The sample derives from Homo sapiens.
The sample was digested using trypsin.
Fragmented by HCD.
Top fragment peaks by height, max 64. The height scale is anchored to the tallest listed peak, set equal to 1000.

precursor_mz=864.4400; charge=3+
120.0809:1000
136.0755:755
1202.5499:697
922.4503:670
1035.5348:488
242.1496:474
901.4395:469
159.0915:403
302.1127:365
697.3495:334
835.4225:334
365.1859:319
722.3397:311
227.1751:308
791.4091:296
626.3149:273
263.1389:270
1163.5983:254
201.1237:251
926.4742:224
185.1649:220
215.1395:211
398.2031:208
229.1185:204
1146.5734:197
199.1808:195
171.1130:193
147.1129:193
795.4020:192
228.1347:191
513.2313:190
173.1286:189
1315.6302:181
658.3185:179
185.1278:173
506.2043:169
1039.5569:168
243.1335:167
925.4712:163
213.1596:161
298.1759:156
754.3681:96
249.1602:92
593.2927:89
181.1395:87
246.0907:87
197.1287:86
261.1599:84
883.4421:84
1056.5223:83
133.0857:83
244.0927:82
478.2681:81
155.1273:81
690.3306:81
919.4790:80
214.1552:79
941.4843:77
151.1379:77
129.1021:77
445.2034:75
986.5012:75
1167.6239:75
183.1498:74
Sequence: PTAQDLAGFWDLLQLSIEDISMK
Conf.: firm, 99%
Calculated mass: 2590.2989 Da
Bonds covered: 17 of 22
Precursor neutral mass: 2590.298 Da
Stretches of unproven order: P1-Q4, W10-D11, S21-M22
Interpreted peaks: Imm-F at 120.0809 | b11 at 1202.5499 | y8 at 922.4503 | y9 at 1035.5348 | a3 at 242.1496 | b9 at 901.4395 | Imm-W at 159.0915 | internal-WD at 302.1127 | b7 at 697.3495 | y7 at 835.4225 | y3 at 365.1859 | y6 at 722.3397 | internal-LL at 227.1751 | b6 at 626.3149 | y10 at 1163.5983 | internal-LS at 201.1237 | internal-IE-CO at 215.1395 | b4 at 398.2031 | internal-DL at 229.1185 | y10-NH3 at 1146.5734 | internal-LL-CO at 199.1808 | a2 at 171.1130 | y1 at 147.1129 | b5 at 513.2313 | internal-LS-CO at 173.1286 | b12 at 1315.6302 | internal-LA at 185.1278 | internal-GFWD at 506.2043 | internal-IE at 243.1335 | b8 at 754.3681 | y5 at 593.2927 | b9-H2O at 883.4421 | internal-QD at 244.0927 | y4 at 478.2681 | y15^2 at 919.4790 | y1-H2O at 129.1021